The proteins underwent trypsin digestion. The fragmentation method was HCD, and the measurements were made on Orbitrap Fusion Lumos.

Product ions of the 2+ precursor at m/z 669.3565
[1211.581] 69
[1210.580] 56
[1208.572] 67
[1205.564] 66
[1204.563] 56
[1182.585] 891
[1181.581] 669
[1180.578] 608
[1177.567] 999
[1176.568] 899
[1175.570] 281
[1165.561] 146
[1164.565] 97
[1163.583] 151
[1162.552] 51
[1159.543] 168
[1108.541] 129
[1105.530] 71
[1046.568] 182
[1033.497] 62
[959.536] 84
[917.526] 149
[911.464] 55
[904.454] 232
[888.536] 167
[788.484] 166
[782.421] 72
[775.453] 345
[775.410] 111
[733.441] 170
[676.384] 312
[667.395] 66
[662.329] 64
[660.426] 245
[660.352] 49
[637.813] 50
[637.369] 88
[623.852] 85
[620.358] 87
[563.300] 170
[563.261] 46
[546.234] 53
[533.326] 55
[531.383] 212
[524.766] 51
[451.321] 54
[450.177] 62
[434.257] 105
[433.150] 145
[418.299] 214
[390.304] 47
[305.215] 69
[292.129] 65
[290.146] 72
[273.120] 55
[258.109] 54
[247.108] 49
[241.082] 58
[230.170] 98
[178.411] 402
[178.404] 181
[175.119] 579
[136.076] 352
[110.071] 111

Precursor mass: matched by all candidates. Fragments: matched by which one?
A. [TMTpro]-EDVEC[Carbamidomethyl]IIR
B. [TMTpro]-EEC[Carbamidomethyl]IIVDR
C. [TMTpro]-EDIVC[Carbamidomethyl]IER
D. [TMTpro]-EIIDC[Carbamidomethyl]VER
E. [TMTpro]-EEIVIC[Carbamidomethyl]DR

Option E. Matched b and y fragment ions: 4 for A, 7 for B, 4 for C, 7 for D and 13 for E.

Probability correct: 0.99
Peak annotations:
175.12 y1
273.12 y2-17
290.15 y2
305.22 intact tag
433.15 y3-17
434.26 b1
450.18 y3
546.23 y4-17
563.26 y4
563.30 b2
660.35 parent-18(2+)
662.33 y5
676.38 b3
775.41 y6
775.45 b4
888.54 b5
904.45 y7
1163.58 b7